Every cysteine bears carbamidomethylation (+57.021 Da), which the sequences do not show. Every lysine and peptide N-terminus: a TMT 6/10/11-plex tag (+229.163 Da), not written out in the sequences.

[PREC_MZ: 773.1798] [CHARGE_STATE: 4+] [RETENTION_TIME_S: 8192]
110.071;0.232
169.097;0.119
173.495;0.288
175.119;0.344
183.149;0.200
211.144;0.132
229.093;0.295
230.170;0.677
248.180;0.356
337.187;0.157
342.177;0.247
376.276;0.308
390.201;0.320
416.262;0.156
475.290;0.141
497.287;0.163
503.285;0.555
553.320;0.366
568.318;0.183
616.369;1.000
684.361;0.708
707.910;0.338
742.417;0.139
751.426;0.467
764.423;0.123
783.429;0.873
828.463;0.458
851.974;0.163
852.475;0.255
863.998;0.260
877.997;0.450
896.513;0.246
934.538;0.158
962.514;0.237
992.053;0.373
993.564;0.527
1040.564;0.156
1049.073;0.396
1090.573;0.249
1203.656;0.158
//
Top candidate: CIIPNETKSPGVIDNPLVMHQLR
Match confidence: confident, 99%
Could also be: none in contention
Modifications: only the fixed ones
Chemical formula: C130[13C]8H231N35[15N]2O38S2
Explained intensity: 76%
Cleavages seen: 16 of 22
Ions assigned: 110.071 = H immonium, 175.119 = y(1), 183.149 = internal-IP-CO, 211.144 = internal-IP, 230.170 = whole tag, 390.201 = b(1), 416.262 = y(3), 475.290 = a(2), 497.287 = y(8)++, 503.285 = b(2), 553.320 = y(4), 616.369 = b(3), 684.361 = y(5), 707.910 = b(8)++, 742.417 = b(9)-H2O++, 751.426 = b(9)++, 783.429 = y(6), 828.463 = b(11)++, 877.997 = b(12)++, 896.513 = y(7), 934.538 = b(13)++, 992.053 = b(14)++, 993.564 = y(8), 1040.564 = b(15)-NH3++, 1049.073 = b(15)++, 1090.573 = y(9)-NH3

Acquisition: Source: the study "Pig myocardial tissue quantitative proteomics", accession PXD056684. The sample material stems from Sus scrofa domesticus. Sample details: strain: Large White; material: myocardial tissue. The digestion used trypsin. Setup: Orbitrap Fusion, HCD.